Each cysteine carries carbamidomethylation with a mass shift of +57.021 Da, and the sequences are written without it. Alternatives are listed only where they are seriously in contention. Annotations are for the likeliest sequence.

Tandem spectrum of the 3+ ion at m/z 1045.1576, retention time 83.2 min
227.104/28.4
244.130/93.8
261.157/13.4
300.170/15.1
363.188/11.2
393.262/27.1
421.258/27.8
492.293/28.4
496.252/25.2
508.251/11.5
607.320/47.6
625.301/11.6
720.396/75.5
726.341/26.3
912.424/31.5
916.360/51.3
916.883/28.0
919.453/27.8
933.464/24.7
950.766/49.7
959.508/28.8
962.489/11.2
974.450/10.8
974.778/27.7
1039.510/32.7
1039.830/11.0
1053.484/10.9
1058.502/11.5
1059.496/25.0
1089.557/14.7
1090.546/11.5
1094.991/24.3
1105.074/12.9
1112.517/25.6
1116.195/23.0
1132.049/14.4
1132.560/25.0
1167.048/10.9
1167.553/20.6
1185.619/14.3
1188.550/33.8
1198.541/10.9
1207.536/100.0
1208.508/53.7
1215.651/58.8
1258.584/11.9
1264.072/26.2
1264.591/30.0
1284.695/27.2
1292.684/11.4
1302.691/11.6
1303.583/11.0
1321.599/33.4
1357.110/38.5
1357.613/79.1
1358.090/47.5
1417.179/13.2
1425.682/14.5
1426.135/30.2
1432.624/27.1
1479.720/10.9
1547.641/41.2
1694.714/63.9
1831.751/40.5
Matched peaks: 227.104 int(PE); 244.130 int(GSV); 393.262 a4; 421.258 b4; 492.293 b5; 496.252 y4; 607.320 b6; 625.301 y5; 720.396 b7; 726.341 y6; 912.424 y7; 950.766 y24^3; 1059.496 y8; 1185.619 b12-H2O; 1188.550 y9; 1198.541 y20-H2O^2; 1207.536 y20^2; 1264.072 y21^2; 1284.695 b13-H2O; 1302.691 b13; 1303.583 y10; 1321.599 y22^2; 1357.110 y23^2; 1357.613 y23^2 13C; 1432.624 y11; 1547.641 y12; 1694.714 y13; 1831.751 y14
Rank 1: VLAHADIPELGSVHFDEDEFWTEGTYR (99%)
PTMs: none
Chemical formula: C142H201N35O46
Calculated monoisotopic mass: 3132.4465 Da
Mass error: +1.4 ppm
Matched intensity: 57%
Cleavages seen: 16 of 26
Measured neutral mass: 3132.451 Da
Residues the ladder does not order: V1-A3, P8-V13, G24-R27

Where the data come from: The sample under study is from Homo sapiens. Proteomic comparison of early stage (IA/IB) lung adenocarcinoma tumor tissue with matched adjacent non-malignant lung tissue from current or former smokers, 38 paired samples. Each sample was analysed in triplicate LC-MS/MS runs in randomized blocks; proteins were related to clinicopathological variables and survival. The sample: material: lung tissue; clinical group: adjacent non-malignant lung tissue; method: nanoLC-MS/MS, Q Exactive Plus, data-dependent, label-free. The proteins were cleaved with trypsin. Tandem mass spectra were obtained by HCD.